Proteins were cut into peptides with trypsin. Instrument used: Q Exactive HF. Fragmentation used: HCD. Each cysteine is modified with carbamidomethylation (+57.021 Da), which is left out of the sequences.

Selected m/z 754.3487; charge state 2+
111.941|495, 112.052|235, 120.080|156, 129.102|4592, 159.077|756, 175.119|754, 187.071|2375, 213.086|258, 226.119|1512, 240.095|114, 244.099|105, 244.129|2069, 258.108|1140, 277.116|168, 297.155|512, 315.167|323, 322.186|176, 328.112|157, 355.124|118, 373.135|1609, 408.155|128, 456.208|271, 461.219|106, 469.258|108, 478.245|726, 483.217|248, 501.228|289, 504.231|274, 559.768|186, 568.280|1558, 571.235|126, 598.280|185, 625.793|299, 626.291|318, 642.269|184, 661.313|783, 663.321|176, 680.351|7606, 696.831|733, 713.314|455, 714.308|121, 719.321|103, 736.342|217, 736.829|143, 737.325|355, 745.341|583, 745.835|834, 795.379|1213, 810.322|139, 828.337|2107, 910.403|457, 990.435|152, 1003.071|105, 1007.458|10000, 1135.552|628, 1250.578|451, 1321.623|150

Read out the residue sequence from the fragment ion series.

The 2+ precursor ion, m/z 754.3487, has neutral mass 1506.683 Da.

From a start of water plus a proton (19.018), the y ions read from the C-terminal end:
y1 175.119: +156.101 = R
y2 322.186: +147.067 = F
y3 469.258: +147.072 = F
y5 680.351: +211.093 = a gap, perhaps N + P
y6 795.379: +115.028 = D
y7 910.403: +115.024 = D
y8 1007.458: +97.055 = P
y9 1135.552: +128.094 = K
y10 1250.578: +115.026 = D
y11 1321.623: +71.045 = A
From the last y ion up to MH+: 186.07 = a gap, perhaps W, or A + D, or E + G

b ladder from the N-terminus, baseline proton = 1.007:
b(n) 187.071: +186.064 = a gap, perhaps W, or A + D, or E + G
b(n) 258.108: +71.037 = A
b(n) 373.135: +115.027 = D
b(n) 501.228: +128.093 = K
b(n) 598.280: +97.052 = P
b(n) 713.314: +115.034 = D
b(n) 828.337: +115.023 = D

That gives [186.064 Da]ADKPDD[211.093 Da]FFR; these steps do not settle the rest.

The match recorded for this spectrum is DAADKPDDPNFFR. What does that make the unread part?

DA weighs 186.064, for the gap of 186.064.
PN weighs 211.096, for the gap of 211.093.
Whole peptide: calculated 1506.674 Da, measured 1506.683.

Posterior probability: 99%
Matched peaks: 175.119 (y1), 322.186 (y2), 469.258 (y3), 680.351 (y5), 795.379 (y6), 910.403 (y7), 1007.458 (y8), 504.231 (y8²⁺), 1135.552 (y9), 568.280 (y9²⁺), 1250.578 (y10), 625.793 (y10²⁺), 1321.623 (y11), 661.313 (y11²⁺), 696.831 (y12²⁺), 187.071 (b2), 258.108 (b3), 373.135 (b4), 501.228 (b5), 598.280 (b6), 713.314 (b7), 828.337 (b8), 663.321 (y5-NH3), 990.435 (y8-NH3), 559.768 (y9-NH3²⁺), 240.095 (b3-H2O), 355.124 (b4-H2O), 483.217 (b5-H2O), 810.322 (b8-H2O), 159.077 (a2), 745.341 (parent-H2O²⁺), 745.835 (parent-NH3²⁺), 213.086 (internal PD), 244.129 (internal DK), 315.167 (internal ADK), 328.112 (internal PDD), 456.208 (internal DKPD), 120.080 (Imm-F), 626.291 (y10²⁺+i)